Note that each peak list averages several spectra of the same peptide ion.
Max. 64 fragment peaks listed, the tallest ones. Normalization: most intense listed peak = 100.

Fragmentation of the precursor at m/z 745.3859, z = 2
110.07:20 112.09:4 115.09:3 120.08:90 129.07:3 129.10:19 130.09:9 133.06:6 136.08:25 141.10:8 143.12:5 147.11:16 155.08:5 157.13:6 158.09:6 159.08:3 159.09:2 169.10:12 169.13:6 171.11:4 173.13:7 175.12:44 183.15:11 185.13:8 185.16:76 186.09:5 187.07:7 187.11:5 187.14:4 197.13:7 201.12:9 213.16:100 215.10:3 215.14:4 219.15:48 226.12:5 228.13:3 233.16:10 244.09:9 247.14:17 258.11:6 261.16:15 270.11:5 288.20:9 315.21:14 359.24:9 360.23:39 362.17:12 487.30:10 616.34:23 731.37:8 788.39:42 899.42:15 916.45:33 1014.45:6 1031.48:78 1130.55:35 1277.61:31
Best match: VLFVDQGDEQAIR
Confidence: leaning
Other possibilities: VLFVDQGDEQALR - doubtful
Explained peaks for the first candidate: 112.09 = Imm-R-NH3; 120.08 = Imm-F; 157.13 = int(AI-CO); 158.09 = y1-NH3+; 175.12 = y1+; 185.13 = int(AI); 185.16 = a2+; 186.09 = int(QG); 187.11 = int(VD-CO); 213.16 = b2+; 215.10 = int(VD); 219.15 = int(FV-CO); 233.16 = int(LF-CO); 244.09 = int(DQ); 247.14 = int(FV); 258.11 = int(EQ); 261.16 = int(LF); 288.20 = y2+; 359.24 = y3+; 360.23 = b3+; 362.17 = int(FVD); 487.30 = y4+; 616.34 = y5+; 731.37 = y6+; 788.39 = y7+; 899.42 = y8-NH3+; 916.45 = y8+; 1014.45 = y9-NH3+; 1031.48 = y9+; 1130.55 = y10+; 1277.61 = y11+

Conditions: Species of origin: Escherichia coli. Fragmentation = HCD.